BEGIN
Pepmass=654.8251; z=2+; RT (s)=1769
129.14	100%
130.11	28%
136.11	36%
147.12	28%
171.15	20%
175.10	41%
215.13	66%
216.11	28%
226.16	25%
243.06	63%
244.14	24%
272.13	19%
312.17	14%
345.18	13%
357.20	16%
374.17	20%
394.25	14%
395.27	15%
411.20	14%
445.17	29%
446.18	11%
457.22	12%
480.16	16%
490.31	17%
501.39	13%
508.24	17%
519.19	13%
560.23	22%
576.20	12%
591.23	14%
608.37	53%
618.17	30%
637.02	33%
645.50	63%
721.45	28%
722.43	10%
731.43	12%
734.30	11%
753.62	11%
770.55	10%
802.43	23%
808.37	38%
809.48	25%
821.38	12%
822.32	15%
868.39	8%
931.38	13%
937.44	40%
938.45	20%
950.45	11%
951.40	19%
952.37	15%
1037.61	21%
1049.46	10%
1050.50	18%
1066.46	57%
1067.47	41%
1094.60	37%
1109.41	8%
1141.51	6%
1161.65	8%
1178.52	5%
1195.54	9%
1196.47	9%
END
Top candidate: LEEESLYAAQR
Assignment confidence: firm
Formula: C56H89N15O21
Calculated mass: 1307.6357 Da
Mass error: -0.1 ppm
Order taken from the database: A9-Q10
Peak assignments:
215.13 → a2
243.06 → b2
645.50 → parent-H2O²⁺
1066.46 → y9
608.37 → y5
175.10 → y1
1067.47 → y9 isotope
937.44 → y8
808.37 → y7
136.11 → immonium Y
445.17 → y4
721.45 → y6
809.48 → y7 isotope
560.23 → a5
938.45 → y8 isotope
374.17 → y3
357.20 → y3-NH3
591.23 → y5-NH3
446.18 → y4 isotope
722.43 → y6 isotope
1049.46 → y9-NH3
1195.54 → y10
1178.52 → y10-NH3

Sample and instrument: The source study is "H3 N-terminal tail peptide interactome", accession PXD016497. The sample derives from Xenopus laevis. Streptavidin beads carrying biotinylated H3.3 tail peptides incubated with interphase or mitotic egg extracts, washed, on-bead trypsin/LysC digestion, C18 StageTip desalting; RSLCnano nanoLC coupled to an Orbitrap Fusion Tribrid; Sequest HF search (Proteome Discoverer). Recorded for this sample: material: egg extract; extract: biotinylated H3.3 N-terminal tail peptide pull-down, streptavidin beads. Enzyme: trypsin. The data were collected using HCD fragmentation. Fragment masses are of low resolution, good to about 0.5 m/z.